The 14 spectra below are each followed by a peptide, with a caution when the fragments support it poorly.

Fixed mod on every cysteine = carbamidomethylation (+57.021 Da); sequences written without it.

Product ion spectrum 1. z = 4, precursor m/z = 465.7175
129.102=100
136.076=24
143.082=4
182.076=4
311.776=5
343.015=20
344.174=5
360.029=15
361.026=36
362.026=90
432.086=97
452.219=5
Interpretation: GVSTKEYYDDIHSSMK [60%]; else other [40%]
Annotated peaks: y4 452.219; a2 129.102; imm Y 136.076

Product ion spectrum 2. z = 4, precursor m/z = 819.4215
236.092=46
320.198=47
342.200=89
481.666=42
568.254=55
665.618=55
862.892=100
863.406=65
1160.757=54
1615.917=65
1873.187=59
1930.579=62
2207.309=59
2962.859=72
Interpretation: ELDDILLLDIVQGLPQGEAMDINHQLSER [60%]; else other [40%]
Annotated peaks: y15^2 862.892; b5-18 568.254

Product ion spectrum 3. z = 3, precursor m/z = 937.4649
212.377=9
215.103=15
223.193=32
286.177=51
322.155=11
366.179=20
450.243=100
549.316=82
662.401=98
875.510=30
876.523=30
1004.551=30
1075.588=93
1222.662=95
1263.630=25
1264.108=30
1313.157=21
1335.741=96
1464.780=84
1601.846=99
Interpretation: SVVDNGDFFEVHELFAENVLVGFAR [90%]
PTMs: none
Theoretical neutral mass: 2809.3711 Da
Precursor error: +0.6 ppm
Explained intensity: 85%
Annotated peaks: y4 450.243; y5 549.316; y6 662.401; y8 875.510; y9 1004.551; y10 1075.588; y11 1222.662; y12 1335.741; y13 1464.780; y14 1601.846; b3 286.177; int VD 215.103; int EVH 366.179

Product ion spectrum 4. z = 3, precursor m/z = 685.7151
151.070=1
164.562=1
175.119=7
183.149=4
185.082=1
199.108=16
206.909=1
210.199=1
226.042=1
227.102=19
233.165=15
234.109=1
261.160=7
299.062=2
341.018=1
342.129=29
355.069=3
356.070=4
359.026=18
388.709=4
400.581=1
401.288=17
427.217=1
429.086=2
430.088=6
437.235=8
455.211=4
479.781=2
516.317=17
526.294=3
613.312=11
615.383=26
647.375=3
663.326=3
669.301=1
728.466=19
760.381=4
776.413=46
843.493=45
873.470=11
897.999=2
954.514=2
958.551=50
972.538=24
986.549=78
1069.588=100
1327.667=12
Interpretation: IFMRVEPLPEDIVDLIR [99%]
PTMs: none
Theoretical neutral mass: 2054.1234 Da
Precursor error: +0.0 ppm
Explained intensity: 88%
Annotated peaks: y1 175.119; y3 401.288; y4 516.317; y5 615.383; y6 728.466; y7 843.493; y8 972.538; y9 1069.588; y15^2 897.999; b2 261.160; b5 647.375; b6 776.413; b6^2 388.709; b7 873.470; b7^2 437.235; b8 986.549; b11 1327.667; y8-18 954.514; y9-18^2 526.294; a2 233.165; a8 958.551; int EP-28 199.108; int EP 227.102; int PED 342.129; int LPED 455.211

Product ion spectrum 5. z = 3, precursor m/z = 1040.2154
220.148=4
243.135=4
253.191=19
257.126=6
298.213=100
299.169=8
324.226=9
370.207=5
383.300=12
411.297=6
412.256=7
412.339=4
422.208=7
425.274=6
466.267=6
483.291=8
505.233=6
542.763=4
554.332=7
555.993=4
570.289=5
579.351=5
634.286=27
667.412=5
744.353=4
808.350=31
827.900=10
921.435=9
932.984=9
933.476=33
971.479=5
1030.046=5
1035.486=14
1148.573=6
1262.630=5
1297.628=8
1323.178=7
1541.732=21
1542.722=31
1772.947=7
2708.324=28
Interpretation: IALINAALEIEKTEFDAKINISSPDQM[Oxidation]K [90%]
PTMs: oxidation on M27
Theoretical neutral mass: 3117.6268 Da
Precursor error: -0.8 ppm
Explained intensity: 58%
Annotated peaks: y3 422.208; y5 634.286; y7 808.350; y8 921.435; y9 1035.486; y10 1148.573; y24 2708.324; b3 298.213; b4 411.297; b7 667.412; y5-64 570.289; y7-64 744.353; y9-64 971.479; b6-17 579.351; a4 383.300; int LE 243.135; int NAA 257.126; int INA 299.169; int INAA 370.207; int ALIN 412.256

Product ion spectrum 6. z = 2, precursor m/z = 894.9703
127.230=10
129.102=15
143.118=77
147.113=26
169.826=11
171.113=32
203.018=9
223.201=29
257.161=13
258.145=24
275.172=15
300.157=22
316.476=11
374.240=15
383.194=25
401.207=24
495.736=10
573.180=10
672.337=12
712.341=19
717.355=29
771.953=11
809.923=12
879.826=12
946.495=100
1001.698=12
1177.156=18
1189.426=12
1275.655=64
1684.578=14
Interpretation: AVETLDTITKNNDVQK [99%]
PTMs: none
Theoretical neutral mass: 1787.9265 Da
Precursor error: -0.3 ppm
Explained intensity: 71%
Annotated peaks: y1 147.113; y2 275.172; y3 374.240; y6 717.355; y8 946.495; y11 1275.655; y14^2 809.923; b2 171.113; b3 300.157; b4 401.207; y1-18 129.102; y2-18 257.161; y2-17 258.145; b4-18 383.194; a2 143.118

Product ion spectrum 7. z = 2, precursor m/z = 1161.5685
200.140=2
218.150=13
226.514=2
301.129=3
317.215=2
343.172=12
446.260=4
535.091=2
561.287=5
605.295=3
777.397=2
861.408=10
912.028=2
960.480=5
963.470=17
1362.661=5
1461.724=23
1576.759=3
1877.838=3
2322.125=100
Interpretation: RADYVTAWWNVVNWDEVAK [99%]
PTMs: none
Theoretical neutral mass: 2321.1229 Da
Precursor error: -0.2 ppm
Explained intensity: 94%
Annotated peaks: y2 218.150; y3 317.215; y4 446.260; y5 561.287; y7 861.408; y8 960.480; b3 343.172; b5 605.295; b7 777.397; b8 963.470; b11 1362.661; b12 1461.724; y2-18 200.140; precursor 2322.125; int WN 301.129

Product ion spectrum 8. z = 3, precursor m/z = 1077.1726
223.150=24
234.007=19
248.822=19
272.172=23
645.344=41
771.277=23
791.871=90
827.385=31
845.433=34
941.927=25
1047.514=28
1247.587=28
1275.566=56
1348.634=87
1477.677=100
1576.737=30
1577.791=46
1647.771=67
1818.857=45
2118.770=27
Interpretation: QDRYSDAYYLHGLAVETAEAMAEWVNAR [90%]
PTMs: none
Theoretical neutral mass: 3228.4935 Da
Precursor error: +0.8 ppm
Explained intensity: 70%
Annotated peaks: y5 645.344; y7 845.433; y9 1047.514; y11 1247.587; y12 1348.634; y13 1477.677; y14 1576.737; y15 1647.771; b10 1275.566; b13^2 791.871; b14^2 827.385

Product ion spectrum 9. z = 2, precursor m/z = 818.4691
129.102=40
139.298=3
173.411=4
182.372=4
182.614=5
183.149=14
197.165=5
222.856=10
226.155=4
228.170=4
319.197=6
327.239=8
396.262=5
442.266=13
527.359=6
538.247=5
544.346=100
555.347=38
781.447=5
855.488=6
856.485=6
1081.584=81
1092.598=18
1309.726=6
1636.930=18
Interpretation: KVVDLPEPVDPKTAK [99%]
PTMs: none
Theoretical neutral mass: 1634.9243 Da
Precursor error: -0.4 ppm
Explained intensity: 81%
Annotated peaks: y3 319.197; y5 544.346; y8 855.488; y10 1081.584; b2 228.170; b3 327.239; b4 442.266; b5 555.347; b7 781.447; b10 1092.598; y1-18 129.102; int PK 226.155; int PEPVD 538.247; y8 13C 856.485

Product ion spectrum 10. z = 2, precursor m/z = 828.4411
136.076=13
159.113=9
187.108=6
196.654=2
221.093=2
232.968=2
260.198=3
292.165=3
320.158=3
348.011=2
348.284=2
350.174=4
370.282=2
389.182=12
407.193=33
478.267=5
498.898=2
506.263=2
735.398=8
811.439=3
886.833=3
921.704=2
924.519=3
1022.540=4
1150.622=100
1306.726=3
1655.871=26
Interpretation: SVYGVPELHREEIK [99%]
PTMs: none
Theoretical neutral mass: 1654.8679 Da
Precursor error: -0.1 ppm
Explained intensity: 89%
Annotated peaks: y2 260.198; y6 811.439; y7 924.519; y9 1150.622; y11 1306.726; y12^2 735.398; b2 187.108; b3 350.174; b4 407.193; b5 506.263; b4-18 389.182; a2 159.113; a5 478.267; precursor 1655.871; int YG 221.093; imm Y 136.076

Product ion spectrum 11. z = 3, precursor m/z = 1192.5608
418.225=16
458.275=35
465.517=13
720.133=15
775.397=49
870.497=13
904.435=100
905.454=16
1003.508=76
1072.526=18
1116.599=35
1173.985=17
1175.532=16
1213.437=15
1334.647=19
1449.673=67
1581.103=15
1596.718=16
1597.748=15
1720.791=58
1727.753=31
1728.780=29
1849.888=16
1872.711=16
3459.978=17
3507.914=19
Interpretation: LRTSPPAFSDFDDFMKTDCDIIVEAASQEAAK [90%]
PTMs: only the fixed ones
Theoretical neutral mass: 3574.6596 Da
Precursor error: +0.3 ppm
Explained intensity: 73%
Annotated peaks: y4 418.225; y8 775.397; y9 904.435; y10 1003.508; y11 1116.599; y16 1720.791; b4 458.275; b8 870.497; b10 1072.526; b12 1334.647; b13 1449.673; b14 1596.718; b15 1727.753; b20^2 1173.985

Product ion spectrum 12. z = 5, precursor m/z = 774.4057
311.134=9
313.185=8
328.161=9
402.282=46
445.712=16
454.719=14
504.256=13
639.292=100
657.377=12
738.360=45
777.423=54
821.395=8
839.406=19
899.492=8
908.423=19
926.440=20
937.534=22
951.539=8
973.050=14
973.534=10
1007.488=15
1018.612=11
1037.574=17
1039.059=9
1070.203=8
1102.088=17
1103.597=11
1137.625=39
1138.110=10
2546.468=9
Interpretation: HGVVMDVTSVEQAQIAEEAGAVAVMVLDKLPYDVRK [90%]
PTMs: none
Theoretical neutral mass: 3866.9910 Da
Precursor error: +0.3 ppm
Explained intensity: 82%
Annotated peaks: y3 402.282; y6 777.423; y8 1018.612; y17^2 937.534; y18^2 973.050; y19^2 1037.574; y20^2 1102.088; y21^2 1137.625; b6 639.292; b7 738.360; b8 839.406; b9 926.440; b8-18 821.395; b9-18 908.423; b9-18^2 454.719; b10-18 1007.488; b10-18^2 504.256; int AQI 313.185; int QAQ 328.161

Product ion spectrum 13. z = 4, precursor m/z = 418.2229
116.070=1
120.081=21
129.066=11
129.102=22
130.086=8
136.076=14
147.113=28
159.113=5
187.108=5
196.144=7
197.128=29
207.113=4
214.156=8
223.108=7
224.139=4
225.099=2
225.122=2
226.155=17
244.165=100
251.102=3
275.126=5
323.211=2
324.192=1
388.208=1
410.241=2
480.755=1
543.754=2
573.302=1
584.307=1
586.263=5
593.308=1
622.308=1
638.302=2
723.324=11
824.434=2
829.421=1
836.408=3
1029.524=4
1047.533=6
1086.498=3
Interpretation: QIVSYIHHSFVDPK [60%]; else other [40%]
Annotated peaks: y1 147.113; y2 244.165; y7 829.421; y1-18 129.102; y1-17 130.086; y2-18 226.155; b2-18 224.139; b2-17 225.122; b3-18 323.211; b3-17 324.192; b4-18 410.241; b5-18 573.302; b7-17 824.434; b8-18^2 480.755; b9-18 1047.533; a2 214.156; int VS-28 159.113; int VS 187.108; int SY-28 223.108; int HS 225.099; int SY 251.102; int HH 275.126; int IHH 388.208; imm F 120.081; imm Y 136.076

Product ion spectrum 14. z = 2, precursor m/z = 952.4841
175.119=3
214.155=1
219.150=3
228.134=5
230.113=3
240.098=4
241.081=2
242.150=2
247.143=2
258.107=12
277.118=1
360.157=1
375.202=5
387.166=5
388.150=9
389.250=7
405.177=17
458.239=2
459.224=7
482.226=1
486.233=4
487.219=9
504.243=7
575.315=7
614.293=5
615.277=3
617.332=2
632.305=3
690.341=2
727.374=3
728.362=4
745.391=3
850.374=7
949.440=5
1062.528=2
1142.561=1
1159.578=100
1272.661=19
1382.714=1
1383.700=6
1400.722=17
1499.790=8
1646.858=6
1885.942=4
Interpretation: QEFVQLPIVCDADTLR [99%]
PTMs: only the fixed ones
Theoretical neutral mass: 1902.9509 Da
Precursor error: +1.4 ppm
Explained intensity: 95%
Annotated peaks: y1 175.119; y3 389.250; y5 575.315; y6 690.341; y7 850.374; y8 949.440; y9 1062.528; y10 1159.578; y11 1272.661; y12 1400.722; y13 1499.790; y14 1646.858; b2 258.107; b3 405.177; b4 504.243; b5 632.305; b6 745.391; y10-17 1142.561; y12-18 1382.714; y12-17 1383.700; b2-18 240.098; b2-17 241.081; b3-18 387.166; b3-17 388.150; b4-18 486.233; b4-17 487.219; b5-18 614.293; b5-17 615.277; b6-18 727.374; b6-17 728.362; a2 230.113; int QL-28 214.155; int FV-28 219.150; int VQ 228.134; int QL 242.150; int FV 247.143; int EF 277.118; int FVQ 375.202

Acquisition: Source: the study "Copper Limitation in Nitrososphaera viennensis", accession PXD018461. Derived from Nitrososphaera viennensis EN76. The study examines how the soil ammonia-oxidizing archaeon Nitrososphaera viennensis responds to copper limitation induced by the chelator TETA. Transcriptomics compared copper-limited and copper-replete cultures. Proteomics covered only two copper-limited cultures harvested on day 13, with no control proteomes. Proteins were subjected to digestion with trypsin. Mass spectrometer used: Q Exactive Plus. Fragment peaks have been charge-reduced to 1+ wherever their charge could be determined.